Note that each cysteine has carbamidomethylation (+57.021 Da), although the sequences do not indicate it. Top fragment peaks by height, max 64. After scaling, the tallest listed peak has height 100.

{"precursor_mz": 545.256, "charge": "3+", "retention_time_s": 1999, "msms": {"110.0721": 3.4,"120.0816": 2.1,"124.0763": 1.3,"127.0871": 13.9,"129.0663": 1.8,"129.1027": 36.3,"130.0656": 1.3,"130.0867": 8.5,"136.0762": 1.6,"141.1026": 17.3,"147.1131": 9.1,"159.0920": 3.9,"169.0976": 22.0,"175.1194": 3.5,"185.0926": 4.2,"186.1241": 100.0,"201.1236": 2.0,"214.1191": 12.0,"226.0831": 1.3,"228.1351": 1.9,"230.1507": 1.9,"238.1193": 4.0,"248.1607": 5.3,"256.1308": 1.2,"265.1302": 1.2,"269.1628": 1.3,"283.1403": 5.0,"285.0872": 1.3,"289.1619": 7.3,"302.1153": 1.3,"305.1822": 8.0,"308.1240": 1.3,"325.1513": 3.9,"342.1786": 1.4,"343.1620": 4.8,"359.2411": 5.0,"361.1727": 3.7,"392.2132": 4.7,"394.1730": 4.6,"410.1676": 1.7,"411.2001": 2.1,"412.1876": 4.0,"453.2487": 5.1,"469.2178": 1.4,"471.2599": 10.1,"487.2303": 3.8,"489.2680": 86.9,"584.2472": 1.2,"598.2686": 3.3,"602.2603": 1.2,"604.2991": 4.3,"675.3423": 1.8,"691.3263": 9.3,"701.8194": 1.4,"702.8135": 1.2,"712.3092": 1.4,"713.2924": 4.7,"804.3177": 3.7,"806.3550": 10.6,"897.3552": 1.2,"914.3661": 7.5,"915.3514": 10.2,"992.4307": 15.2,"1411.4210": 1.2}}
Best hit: NVQN(deam)GKWDSDPSGTK - good; else NVQ(deam)NGKWDSDPSGTK - speculative
Theoretical neutral mass: 1632.7380 Da
Explained intensity: 69%
Backbone bonds with an ion: 11 of 14
Source protein: Amyloid-beta precursor protein (APP, P05067)
Protein positions: 46-60
Protein's organism: Homo sapiens
Observed mass: 1632.746 Da
Order not shown by the fragments: N1-V2, N4-K6
Assigned peaks under the best match: 186.1241 = a2; 489.2680 = y5; 129.1027 = y1-H2O; 992.4307 = y9; 214.1191 = b2; 806.3550 = y8; 471.2599 = y5-H2O; 691.3263 = y7; 147.1131 = y1; 130.0867 = y1-NH3; 305.1822 = y3; 248.1607 = y2; 343.1620 = internal-VQN(deam); 392.2132 = y4; 604.2991 = y6; 185.0926 = internal-PS; 159.0920 = imm W; 325.1513 = b3-NH3; 487.2303 = internal-N(deam)GKW; 228.1351 = internal-VQ; 230.1507 = y2-H2O; 701.8194 = y13-H2O++; 342.1786 = b3; 302.1153 = internal-WD

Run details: Species of origin: Homo sapiens. These are HCD spectra.